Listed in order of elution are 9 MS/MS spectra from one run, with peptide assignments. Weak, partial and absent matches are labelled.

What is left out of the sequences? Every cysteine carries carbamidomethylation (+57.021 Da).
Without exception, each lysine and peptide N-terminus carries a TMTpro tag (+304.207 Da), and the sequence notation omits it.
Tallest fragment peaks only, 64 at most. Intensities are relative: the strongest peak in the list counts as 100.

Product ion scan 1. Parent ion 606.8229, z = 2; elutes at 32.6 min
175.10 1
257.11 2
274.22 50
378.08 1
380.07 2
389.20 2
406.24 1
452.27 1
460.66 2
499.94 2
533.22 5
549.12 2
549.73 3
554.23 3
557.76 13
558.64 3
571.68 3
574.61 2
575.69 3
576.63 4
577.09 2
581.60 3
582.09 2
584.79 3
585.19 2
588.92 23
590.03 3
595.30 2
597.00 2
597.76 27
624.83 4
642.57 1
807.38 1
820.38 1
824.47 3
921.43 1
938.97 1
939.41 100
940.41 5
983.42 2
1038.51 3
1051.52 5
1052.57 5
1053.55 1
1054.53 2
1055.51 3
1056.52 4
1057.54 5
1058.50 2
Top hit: TTSTEDVR - 60%
Fragment matches:
b6 939.41
y2 274.22
p-H2O²⁺ 597.76
b6+i 940.41
b7 1038.51
b5 824.47
y2-NH3 257.11
y3 389.20
y1 175.10

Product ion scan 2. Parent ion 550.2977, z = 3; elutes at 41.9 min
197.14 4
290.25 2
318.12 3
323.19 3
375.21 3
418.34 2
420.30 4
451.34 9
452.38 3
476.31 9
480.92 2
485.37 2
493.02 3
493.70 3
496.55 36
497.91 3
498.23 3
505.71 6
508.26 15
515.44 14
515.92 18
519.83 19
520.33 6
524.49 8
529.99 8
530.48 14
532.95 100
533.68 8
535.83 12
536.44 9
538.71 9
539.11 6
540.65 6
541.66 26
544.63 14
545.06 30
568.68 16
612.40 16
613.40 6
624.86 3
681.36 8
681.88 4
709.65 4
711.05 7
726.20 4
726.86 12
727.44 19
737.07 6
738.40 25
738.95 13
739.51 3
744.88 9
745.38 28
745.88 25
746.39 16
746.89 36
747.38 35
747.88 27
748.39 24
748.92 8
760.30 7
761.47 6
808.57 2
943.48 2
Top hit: no reliable match

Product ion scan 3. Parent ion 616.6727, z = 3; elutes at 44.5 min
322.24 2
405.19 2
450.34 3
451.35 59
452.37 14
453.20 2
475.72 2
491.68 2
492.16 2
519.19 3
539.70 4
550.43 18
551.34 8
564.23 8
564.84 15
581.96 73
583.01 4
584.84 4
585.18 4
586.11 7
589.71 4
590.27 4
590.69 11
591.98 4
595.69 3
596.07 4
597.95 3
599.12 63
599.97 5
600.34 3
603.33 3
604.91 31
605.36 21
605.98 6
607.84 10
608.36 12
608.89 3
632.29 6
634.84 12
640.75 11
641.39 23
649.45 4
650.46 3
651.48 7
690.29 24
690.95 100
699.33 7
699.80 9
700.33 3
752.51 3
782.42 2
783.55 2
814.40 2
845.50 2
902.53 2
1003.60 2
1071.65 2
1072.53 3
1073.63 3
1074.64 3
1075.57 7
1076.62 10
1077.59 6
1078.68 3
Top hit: EAGTGQTM(ox)TTVK - 85%
Mods: oxidation on M8
Molecular formula: C65[13C]14H136N16[15N]4O27S
Source protein: Enoyl-CoA hydratase (KY5_5250c, A0A291QFD4)
Fragment matches:
b9²⁺ 599.12
y1 451.35
b11-H2O²⁺ 690.29
y2 550.43
y7²⁺ 564.84
y1+i 452.37
y9-H2O²⁺ 634.84
b10-H2O²⁺ 640.75
y2+i 551.34
y3 651.48
y4 752.51

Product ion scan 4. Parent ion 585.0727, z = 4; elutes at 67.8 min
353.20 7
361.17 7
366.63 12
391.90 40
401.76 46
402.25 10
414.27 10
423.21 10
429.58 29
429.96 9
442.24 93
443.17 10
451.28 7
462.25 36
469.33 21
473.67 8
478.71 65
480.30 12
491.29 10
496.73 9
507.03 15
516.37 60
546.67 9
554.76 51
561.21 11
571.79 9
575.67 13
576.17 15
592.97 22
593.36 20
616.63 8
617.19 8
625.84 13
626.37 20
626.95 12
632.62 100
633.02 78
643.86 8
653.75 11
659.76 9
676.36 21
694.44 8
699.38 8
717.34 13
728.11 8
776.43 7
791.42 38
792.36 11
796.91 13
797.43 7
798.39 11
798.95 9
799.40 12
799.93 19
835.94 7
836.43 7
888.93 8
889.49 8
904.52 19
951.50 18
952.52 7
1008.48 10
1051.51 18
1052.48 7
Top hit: EAAHAVHTAREEVVTRTR - 35%
Fragment matches:
y5 632.62
b6²⁺ 442.24
b3 576.17
b8²⁺ 561.21
y3-H2O 414.27
y11²⁺ 659.76
y12²⁺ 728.11

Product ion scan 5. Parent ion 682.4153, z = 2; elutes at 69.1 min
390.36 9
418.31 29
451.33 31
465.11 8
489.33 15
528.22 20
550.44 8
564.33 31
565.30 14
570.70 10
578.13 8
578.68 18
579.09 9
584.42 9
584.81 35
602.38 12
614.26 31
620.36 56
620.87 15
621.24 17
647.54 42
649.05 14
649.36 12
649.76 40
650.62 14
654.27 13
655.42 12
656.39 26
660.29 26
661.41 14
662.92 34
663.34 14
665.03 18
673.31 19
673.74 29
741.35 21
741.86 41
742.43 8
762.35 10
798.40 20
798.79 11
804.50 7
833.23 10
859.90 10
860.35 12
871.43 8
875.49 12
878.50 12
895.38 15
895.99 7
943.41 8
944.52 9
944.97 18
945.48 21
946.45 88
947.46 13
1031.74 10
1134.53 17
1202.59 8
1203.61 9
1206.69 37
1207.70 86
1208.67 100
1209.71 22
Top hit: IALTTLNTGR - 85%
Mods: only the fixed ones
Molecular formula: C53[13C]7H107N15[15N]2O18
Fragment matches:
y9 946.45
b1 418.31
p-H2O²⁺ 673.74
b2 489.33
y9+i 947.46
y8 875.49
b3 602.38
b7 1031.74
y7 762.35
a1 390.36
b3-H2O 584.42
b5 804.50

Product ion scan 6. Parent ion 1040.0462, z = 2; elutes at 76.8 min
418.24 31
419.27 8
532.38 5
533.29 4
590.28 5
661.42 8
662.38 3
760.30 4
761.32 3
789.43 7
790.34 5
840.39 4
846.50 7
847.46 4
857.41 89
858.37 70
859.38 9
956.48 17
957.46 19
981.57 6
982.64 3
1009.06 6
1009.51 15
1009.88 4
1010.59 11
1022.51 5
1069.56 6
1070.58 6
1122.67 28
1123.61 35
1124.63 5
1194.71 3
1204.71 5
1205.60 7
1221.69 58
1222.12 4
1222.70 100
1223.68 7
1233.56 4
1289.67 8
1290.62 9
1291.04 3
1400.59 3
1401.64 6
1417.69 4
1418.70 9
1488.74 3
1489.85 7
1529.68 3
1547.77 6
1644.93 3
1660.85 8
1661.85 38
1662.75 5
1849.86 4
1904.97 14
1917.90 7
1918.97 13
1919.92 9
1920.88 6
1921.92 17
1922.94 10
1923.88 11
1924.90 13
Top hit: no confident match

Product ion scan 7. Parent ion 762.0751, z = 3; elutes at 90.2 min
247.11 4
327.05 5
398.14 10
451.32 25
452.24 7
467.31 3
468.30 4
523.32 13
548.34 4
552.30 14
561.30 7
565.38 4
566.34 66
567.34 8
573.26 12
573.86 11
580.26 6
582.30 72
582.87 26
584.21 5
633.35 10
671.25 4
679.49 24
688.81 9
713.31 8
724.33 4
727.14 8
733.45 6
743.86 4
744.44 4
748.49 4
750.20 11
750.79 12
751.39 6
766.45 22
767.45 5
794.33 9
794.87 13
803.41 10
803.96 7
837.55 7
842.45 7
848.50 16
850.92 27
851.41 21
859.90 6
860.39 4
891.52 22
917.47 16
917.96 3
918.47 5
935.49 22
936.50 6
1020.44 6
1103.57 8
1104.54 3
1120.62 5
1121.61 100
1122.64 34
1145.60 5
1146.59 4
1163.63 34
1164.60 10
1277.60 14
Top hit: none found

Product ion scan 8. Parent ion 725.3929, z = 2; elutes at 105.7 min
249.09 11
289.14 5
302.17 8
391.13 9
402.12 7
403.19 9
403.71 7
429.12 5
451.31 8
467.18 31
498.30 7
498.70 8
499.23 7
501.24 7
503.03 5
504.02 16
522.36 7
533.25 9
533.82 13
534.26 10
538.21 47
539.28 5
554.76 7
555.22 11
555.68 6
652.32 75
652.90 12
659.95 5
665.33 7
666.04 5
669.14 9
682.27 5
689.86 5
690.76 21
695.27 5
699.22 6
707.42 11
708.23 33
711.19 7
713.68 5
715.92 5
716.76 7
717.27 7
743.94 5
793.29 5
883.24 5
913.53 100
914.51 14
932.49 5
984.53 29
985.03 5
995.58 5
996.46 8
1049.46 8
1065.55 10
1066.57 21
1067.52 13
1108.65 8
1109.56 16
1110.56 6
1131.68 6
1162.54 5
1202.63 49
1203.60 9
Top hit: unassigned

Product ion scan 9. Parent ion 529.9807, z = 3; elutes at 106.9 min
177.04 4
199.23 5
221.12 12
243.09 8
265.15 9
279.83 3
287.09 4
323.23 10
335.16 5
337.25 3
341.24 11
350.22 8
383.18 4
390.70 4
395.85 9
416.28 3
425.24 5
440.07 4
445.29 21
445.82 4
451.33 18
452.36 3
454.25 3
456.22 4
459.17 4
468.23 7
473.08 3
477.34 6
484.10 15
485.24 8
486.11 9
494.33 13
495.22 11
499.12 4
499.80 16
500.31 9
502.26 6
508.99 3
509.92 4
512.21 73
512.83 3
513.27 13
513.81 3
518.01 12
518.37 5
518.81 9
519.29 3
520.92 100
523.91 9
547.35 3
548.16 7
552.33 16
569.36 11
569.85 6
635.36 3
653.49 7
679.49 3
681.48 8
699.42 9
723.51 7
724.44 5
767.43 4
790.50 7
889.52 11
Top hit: unidentified

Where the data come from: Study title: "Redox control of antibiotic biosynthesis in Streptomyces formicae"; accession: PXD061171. Origin (species): Streptomyces formicae. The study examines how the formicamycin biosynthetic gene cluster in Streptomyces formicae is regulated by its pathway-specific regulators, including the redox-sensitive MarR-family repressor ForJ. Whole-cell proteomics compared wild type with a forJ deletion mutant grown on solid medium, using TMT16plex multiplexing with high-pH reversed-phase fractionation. Sample conditions: material: whole-cell biomass; medium: SFM agar; time: 5 days growth. For digestion, trypsin was used. Instrument: Orbitrap Eclipse; fragmentation: CID. Fragment m/z values are accurate only to about 0.5.